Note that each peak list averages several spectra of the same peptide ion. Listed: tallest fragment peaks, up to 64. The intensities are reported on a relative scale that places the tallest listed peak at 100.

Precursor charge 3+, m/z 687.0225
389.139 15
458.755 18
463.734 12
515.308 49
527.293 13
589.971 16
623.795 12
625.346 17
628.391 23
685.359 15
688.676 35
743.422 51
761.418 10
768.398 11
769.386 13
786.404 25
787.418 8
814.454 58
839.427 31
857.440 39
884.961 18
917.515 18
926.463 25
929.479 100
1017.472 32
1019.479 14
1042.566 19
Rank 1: LYHISATAC[Carbamidomethyl]IDADLPASLK
Confidence: secure
Runners-up: n/a
Elemental formula: C91H147N23O29S
Order not fixed by the main ion series: L1-I4, S5-A6, P15-K19
Assigned peaks: 389.139 (int C[Carbamidomethyl]ID); 515.308 (y5); 527.293 (b4); 628.391 (y6); 685.359 (b6); 743.422 (y7); 768.398 (b7-H2O); 786.404 (b7); 787.418 (b7 isotope); 814.454 (y8); 839.427 (b8-H2O); 857.440 (b8); 929.479 (y9); 1017.472 (b9); 1042.566 (y10)

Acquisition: Species of origin: Zea mays. Ions fragmented via CID.